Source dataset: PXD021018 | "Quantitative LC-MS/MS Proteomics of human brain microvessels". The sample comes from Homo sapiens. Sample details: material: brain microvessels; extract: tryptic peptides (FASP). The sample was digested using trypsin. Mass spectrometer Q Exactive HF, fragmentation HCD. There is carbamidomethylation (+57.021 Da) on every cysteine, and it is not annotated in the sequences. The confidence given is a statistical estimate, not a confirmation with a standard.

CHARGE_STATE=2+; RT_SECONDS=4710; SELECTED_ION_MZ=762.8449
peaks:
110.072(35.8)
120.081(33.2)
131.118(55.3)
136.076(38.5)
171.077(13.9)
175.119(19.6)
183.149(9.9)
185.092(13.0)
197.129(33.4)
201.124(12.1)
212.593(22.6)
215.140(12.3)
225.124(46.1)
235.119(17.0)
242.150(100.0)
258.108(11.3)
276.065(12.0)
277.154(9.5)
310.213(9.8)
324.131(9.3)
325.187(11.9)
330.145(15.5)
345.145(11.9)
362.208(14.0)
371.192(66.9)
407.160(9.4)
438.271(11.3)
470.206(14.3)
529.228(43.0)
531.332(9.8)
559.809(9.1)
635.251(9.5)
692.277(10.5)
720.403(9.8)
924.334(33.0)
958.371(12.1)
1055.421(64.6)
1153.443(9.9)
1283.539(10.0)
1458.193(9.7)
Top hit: LQEVPHEGPMCDL
Confidence in the match: near certain, 99%
PTMs: only the fixed ones
Elemental formula: C64H101N17O22S2
Calculated monoisotopic mass: 1523.6749 Da
Error: +0.3 ppm
Backbone bonds with an ion: 7 of 12
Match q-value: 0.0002
Precursor neutral mass: 1523.675 Da
Order not shown by the fragments: L1-Q2, H6-E7, P9-M10, C11-L13
Peak identities: {"b2": 242.15, "b3": 371.19, "y9": 1055.42, "b2-NH3": 225.12, "imm(H)": 110.07, "int VP": 197.13, "int PH": 235.12, "y8": 958.37, "int CD": 276.07, "int QE": 258.11, "y6": 692.28, "y11": 1283.54, "y5": 635.25, "y3": 407.16, "int HEG": 324.13}